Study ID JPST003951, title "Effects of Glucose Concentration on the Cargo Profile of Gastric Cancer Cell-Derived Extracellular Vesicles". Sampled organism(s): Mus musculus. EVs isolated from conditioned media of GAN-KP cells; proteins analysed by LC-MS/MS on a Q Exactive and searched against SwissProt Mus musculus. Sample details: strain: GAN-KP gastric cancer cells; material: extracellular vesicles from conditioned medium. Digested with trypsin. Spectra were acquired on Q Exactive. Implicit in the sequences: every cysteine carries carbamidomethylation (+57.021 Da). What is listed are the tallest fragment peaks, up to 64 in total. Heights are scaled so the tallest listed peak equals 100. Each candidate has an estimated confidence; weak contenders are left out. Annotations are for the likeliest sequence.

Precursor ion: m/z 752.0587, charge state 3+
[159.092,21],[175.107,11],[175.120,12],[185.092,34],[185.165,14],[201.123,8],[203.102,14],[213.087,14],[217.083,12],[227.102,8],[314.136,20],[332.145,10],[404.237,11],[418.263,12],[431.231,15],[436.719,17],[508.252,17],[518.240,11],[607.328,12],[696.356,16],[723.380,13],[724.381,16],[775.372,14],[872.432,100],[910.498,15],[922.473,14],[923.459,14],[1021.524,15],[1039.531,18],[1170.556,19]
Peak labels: {"518.240": "y5", "775.372": "y7 +EK", "872.432": "y8 +P", "436.719": "y8²⁺", "508.252": "b5", "607.328": "b6 +V", "922.473": "b9 +VTD", "1021.524": "b10 +V"}
Possible sequences:
* EAHGIVVTDVTFLPEKGCGPK (probable)
Precursor mass error: +3.5 ppm
Matched intensity: 38%
Backbone bonds with an ion: 7 of 20
From protein: Guanine nucleotide-exchange factor SEC12 (Preb, Q9WUQ2)
Position in protein: 340-360
Precursor neutral mass: 2253.154 Da
Order taken from the database: E1-I5, V7-D9, T11-L13, E15-K16, G17-K21